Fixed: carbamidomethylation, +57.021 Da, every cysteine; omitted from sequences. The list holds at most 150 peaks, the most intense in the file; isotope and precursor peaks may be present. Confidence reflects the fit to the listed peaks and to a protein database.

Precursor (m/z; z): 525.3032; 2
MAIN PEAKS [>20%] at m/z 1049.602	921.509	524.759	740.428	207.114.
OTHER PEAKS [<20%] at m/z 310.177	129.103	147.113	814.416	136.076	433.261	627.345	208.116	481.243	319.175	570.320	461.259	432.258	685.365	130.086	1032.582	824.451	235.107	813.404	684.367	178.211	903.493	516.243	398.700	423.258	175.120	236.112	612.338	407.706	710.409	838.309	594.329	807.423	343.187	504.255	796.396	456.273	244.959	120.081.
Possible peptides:
  KPNSSIIYK	99%
Modifications: none | Chemical formula: C48H80N12O14 | Monoisotopic mass: 1048.5917 Da | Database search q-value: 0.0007 | Neutral mass: 1048.592 Da
Labelled peaks: [(129.10, "y1-H2O+"), (130.09, "y1-NH3+"), (136.08, "imm. Y"), (147.11, "y1+"), (310.18, "y2+"), (423.26, "y3+"), (461.26, "y8++"), (612.34, "int. PNSSII"), (627.35, "b6+"), (710.41, "y6+"), (740.43, "b7+"), (807.42, "y7-NH3+"), (824.45, "y7+"), (903.49, "b8+"), (921.51, "y8+"), (1049.60, "p+")]

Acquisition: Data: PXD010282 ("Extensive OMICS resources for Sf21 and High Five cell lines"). Organisms in this study: Spodoptera frugiperda and Trichoplusia ni. Protease: trypsin. Charge deconvolution was applied to those fragments whose charge was readable.